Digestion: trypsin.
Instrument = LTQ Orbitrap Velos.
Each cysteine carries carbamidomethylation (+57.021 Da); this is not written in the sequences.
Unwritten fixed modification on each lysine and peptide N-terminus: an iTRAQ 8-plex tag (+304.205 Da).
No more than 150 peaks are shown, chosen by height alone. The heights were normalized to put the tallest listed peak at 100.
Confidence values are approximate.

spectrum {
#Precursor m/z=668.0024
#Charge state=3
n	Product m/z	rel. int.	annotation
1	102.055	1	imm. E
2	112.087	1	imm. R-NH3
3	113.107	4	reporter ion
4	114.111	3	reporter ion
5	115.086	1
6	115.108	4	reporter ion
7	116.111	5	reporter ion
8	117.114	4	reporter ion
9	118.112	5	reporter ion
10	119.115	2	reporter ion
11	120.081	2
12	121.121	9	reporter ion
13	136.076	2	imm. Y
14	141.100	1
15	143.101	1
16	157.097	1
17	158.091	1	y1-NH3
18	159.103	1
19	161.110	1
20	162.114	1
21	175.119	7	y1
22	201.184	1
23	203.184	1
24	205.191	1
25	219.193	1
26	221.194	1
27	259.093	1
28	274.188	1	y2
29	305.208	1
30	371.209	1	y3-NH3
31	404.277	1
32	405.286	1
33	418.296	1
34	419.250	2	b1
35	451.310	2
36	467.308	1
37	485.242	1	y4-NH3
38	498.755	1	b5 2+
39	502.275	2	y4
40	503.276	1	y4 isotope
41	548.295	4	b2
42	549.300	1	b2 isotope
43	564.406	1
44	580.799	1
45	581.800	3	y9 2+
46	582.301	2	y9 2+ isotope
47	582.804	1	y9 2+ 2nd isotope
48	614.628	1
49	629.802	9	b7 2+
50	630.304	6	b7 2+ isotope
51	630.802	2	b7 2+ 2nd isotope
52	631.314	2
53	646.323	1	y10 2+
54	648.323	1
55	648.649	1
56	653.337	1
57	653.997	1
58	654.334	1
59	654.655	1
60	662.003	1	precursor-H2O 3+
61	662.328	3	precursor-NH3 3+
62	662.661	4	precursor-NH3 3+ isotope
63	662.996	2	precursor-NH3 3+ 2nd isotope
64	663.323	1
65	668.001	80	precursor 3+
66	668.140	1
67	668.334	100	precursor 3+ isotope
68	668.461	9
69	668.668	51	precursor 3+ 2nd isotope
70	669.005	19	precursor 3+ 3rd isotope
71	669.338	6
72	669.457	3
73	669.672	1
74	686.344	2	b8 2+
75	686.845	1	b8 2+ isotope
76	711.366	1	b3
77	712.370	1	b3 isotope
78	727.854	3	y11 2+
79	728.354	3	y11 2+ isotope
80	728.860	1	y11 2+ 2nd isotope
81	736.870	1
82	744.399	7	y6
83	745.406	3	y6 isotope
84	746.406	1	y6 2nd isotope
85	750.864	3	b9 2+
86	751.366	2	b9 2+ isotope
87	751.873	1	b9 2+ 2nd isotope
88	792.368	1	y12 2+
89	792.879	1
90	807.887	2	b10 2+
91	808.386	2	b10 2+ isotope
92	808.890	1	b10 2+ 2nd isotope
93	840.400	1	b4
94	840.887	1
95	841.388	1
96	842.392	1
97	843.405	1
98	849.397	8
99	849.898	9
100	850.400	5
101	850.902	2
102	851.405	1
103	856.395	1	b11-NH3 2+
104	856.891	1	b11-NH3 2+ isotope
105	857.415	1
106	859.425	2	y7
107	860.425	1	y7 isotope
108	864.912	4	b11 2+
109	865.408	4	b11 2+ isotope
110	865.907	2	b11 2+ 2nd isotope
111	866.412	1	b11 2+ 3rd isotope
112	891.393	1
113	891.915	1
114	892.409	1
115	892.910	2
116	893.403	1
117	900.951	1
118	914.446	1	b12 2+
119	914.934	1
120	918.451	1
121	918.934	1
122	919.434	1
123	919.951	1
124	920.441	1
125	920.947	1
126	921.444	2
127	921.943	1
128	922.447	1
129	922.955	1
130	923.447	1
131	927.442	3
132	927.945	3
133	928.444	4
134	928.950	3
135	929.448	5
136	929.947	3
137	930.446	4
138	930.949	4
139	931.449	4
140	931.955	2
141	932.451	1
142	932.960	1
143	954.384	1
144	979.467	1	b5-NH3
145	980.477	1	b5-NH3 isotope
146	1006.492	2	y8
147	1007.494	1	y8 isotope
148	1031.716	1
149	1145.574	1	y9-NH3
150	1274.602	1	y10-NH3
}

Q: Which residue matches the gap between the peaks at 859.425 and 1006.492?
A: Taking the difference yields 147.067, in agreement with phenylalanine (F), residue mass 147.068.

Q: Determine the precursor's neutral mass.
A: Applying (m/z − 1.00728) × 3 yields 2000.985 Da.

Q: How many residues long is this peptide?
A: Length: 13 residues.

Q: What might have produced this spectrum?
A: NEYERFDLENNVR (confident)

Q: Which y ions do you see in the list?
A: y1, y2, y4, y6, y7, y8, y9, y10, y11 and y12.

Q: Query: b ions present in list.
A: b1, b2, b3, b4, b5, b7, b8, b9, b10, b11 and b12.